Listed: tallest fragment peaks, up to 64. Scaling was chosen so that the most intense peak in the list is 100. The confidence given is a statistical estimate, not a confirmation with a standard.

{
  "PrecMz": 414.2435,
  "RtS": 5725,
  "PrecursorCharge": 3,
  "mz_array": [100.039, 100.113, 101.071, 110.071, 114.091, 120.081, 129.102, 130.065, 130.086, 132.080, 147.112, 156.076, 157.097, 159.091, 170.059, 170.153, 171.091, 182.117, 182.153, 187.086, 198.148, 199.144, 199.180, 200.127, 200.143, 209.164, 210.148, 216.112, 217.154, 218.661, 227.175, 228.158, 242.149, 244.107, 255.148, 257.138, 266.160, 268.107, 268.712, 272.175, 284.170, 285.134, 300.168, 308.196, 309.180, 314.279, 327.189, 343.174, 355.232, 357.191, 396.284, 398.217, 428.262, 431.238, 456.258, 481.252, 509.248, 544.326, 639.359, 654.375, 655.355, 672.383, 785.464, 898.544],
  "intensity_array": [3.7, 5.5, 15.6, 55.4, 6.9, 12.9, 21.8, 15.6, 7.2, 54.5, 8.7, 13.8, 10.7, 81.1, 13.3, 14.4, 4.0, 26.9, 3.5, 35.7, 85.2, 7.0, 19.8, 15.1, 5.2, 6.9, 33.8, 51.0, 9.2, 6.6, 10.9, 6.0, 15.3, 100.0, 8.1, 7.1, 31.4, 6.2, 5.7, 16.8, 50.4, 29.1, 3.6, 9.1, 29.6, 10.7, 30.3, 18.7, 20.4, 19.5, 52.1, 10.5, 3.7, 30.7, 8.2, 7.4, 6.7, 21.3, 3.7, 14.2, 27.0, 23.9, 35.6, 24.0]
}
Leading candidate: VGWLIQLFHK
P(correct): 0.99
Modifications: none | Molecular formula: C62H93N15O12 | Calculated monoisotopic mass: 1239.7128 Da | Precursor mass error: -3.3 ppm | Share of listed intensity explained: 40% | Backbone bonds with an ion: 8 of 9 | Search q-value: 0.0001 | From protein: Bactericidal permeability-increasing protein (BPI, P17213) | Protein positions: 182-191 | Taxon: Homo sapiens | Observed mass: 1239.709 Da | Order not shown by the fragments: V1-G2
Peak annotations: 147.112 (y1); 284.170 (y2); 431.238 (y3); 544.326 (y4); 672.383 (y5); 785.464 (y6); 898.544 (y7); 157.097 (b2); 343.174 (b3); 456.258 (b4); 130.086 (y1-NH3); 266.160 (y2-H2O); 655.355 (y5-NH3); 129.102 (a2); 428.262 (a4); 355.232 (int. LIQ); 357.191 (int. GWL); 398.217 (int. LFH); 101.071 (imm(Q)); 110.071 (imm(H)); 120.081 (imm(F)); 159.091 (imm(W))

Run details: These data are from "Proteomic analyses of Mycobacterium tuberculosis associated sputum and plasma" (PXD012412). Species listed for the study: Mycobacterium tuberculosis and Homo sapiens. The enzyme used for digestion was trypsin. Recorded with HCD fragmentation (instrument: Q Exactive).